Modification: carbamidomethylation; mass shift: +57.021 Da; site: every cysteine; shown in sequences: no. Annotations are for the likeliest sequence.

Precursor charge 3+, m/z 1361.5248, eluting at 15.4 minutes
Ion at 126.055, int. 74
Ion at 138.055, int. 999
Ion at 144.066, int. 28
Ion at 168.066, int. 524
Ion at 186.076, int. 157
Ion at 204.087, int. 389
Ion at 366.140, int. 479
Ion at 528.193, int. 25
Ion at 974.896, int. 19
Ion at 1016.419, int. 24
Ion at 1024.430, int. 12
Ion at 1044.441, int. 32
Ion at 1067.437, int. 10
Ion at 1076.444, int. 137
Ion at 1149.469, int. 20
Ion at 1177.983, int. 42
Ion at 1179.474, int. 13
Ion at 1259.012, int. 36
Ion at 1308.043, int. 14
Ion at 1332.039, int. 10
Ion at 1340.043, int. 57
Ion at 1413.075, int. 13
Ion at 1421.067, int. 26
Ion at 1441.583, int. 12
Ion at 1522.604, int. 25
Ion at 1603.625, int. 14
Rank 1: no reliable match
Precursor neutral mass: 4081.553 Da

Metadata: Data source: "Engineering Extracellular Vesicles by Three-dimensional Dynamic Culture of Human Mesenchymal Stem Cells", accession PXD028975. In terms of species, the sample is from Homo sapiens. The sample: strain: primary bone marrow mesenchymal stem cells; material: extracellular vesicles from conditioned medium; treatment: 3D dynamic aggregate culture; medium: alpha-MEM with 10% EV-depleted fetal bovine serum; extract: PEG precipitation, S-trap digest, high pH reversed-phase fractionation. Proteolytic enzyme: trypsin. Spectra were acquired on Q Exactive HF.